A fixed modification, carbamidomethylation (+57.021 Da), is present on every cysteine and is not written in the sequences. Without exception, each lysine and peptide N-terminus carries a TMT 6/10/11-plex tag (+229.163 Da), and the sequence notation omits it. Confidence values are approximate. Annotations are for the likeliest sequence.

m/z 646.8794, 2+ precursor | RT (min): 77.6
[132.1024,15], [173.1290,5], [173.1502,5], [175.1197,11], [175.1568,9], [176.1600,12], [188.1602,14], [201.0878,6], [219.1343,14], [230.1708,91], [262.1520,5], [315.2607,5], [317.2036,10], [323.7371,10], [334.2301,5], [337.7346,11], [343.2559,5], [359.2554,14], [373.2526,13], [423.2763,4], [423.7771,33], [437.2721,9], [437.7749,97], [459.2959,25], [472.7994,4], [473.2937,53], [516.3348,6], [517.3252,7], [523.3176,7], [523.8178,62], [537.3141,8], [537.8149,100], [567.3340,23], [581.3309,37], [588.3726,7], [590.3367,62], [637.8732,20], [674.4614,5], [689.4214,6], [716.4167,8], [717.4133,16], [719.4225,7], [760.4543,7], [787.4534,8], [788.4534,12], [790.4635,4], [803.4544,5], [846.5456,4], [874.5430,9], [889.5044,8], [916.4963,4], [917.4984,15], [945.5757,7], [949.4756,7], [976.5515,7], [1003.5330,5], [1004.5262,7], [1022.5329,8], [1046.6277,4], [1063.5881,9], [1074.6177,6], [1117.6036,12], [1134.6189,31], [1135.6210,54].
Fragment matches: 132.1024 -> y1 +L, 219.1343 -> y2 +S, 976.5515 -> y7, 317.2036 -> b1 +S, 674.4614 -> b2 +K, 874.5430 -> b4 +AE, 437.7749 -> b4 2+, 945.5757 -> b5 +A, 473.2937 -> b5 2+, 1074.6177 -> b6 +E, 537.8149 -> b6 2+, 581.3309 -> b7 2+ +S, 846.5456 -> a4, 1046.6277 -> a6, 637.8732 -> p-H2O 2+, 230.1708 -> tag ion
Call: SKAEAESL [secure]
Elemental formula: C50[13C]8H99N11[15N]2O19
Error: +4.1 ppm
Share of listed intensity explained: 43%
Cleavages seen: 6 of 7
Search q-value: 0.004
Protein match: Keratin, type II cytoskeletal 1 (KRT1, P04264)
Neutral mass: 1291.744 Da
Cleavage: one end was not made by the enzyme
Order not fixed by the main ion series: A3-E4

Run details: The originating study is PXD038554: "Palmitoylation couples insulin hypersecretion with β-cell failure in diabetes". Taxon: Mus musculus. Sample conditions: material: pancreatic islets; extract: acyl-RAC palmitoylated protein enrichment. Proteolytic enzyme: trypsin. Instrument used: Q Exactive HF.